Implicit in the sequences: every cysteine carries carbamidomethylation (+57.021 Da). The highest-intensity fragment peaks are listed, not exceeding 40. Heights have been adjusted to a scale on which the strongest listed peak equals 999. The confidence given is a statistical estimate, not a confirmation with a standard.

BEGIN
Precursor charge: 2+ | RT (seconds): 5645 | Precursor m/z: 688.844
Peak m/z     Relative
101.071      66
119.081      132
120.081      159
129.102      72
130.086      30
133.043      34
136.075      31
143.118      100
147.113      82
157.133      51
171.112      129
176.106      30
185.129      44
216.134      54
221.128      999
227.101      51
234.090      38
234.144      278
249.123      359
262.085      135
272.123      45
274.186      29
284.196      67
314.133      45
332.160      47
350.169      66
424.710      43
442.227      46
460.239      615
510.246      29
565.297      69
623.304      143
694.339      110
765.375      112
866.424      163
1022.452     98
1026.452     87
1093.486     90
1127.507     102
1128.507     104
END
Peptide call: AVIANDNNPSSFK
ID confidence: 0.85
Alternative assignments: nothing close
Mods: none
Calculated mass: 1375.6732 Da
Bond coverage: 5 of 12
Protein match: tRNA (guanine(26)-N(2))-dimethyltransferase (TRIADDRAFT_53693, B3RPX0)
Marked peaks: y1 = 147.113, y5 = 565.297, y9 = 1022.452, y10 = 1093.486, b2 = 171.112, b3 = 284.196, y1-H2O = 129.102, y1-NH3 = 130.086, a2 = 143.118, immonium F = 120.081

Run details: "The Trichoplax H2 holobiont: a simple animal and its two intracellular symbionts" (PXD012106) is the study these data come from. Biological source: Trichoplax sp. H2. Experimental condition: material: whole animals. Enzymatic digestion was performed using trypsin. Instrument = Q Exactive; fragmentation = HCD.